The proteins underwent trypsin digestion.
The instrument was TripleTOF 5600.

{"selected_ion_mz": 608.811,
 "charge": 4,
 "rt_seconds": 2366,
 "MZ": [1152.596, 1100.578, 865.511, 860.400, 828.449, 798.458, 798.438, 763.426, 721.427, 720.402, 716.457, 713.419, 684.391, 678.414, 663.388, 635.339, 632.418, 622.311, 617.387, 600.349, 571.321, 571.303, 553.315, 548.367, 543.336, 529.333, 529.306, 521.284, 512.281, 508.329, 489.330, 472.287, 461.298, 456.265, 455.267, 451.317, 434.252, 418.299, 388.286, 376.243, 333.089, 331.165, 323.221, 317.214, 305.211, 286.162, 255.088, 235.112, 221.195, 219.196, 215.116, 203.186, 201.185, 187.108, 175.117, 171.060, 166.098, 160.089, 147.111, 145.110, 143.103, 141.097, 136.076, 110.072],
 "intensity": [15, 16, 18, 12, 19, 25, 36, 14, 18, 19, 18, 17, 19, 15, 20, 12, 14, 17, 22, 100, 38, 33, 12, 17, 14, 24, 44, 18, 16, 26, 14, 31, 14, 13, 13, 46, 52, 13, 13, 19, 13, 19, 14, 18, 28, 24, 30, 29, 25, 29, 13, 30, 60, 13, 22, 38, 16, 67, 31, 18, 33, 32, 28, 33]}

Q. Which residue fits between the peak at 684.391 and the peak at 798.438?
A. With a residue mass of 114.043, asparagine (N) matches the gap of 114.047.

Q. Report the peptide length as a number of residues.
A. The peptide has 19 residues.

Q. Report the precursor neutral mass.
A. Subtract 1.00728 from the m/z and multiply the result by 4: 2431.215 Da.

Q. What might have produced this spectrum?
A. [iTRAQ8plex]-EHINLGC[Carbamidomethyl]DVDFDIAGPSIR (0.99)

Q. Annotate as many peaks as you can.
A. 175.117 (y1) | 472.287 (y4) | 529.306 (y5) | 600.349 (y6) | 713.419 (y7) | 828.449 (y8) | 434.252 (b1) | 571.321 (b2) | 286.162 (b2++) | 684.391 (b3) | 798.438 (b4) | 456.265 (b5++) | 622.311 (b8++) | 860.400 (b12++) | 455.267 (y4-NH3) | 512.281 (y5-NH3) | 553.315 (b2-H2O) | 110.072 (Imm-H) | 305.211 (tag ion)

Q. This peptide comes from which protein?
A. Non-selective voltage-gated ion channel VDAC1 (Vdac1, Q60932), residues 134 to 152.

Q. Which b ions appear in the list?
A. b1, b2, b3, b4, b5, b8 and b12.

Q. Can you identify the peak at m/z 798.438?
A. What appears at m/z 798.438 is b4, namely the first 4 residues (EHIN), charge 1+.

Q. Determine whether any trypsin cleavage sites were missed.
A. Zero.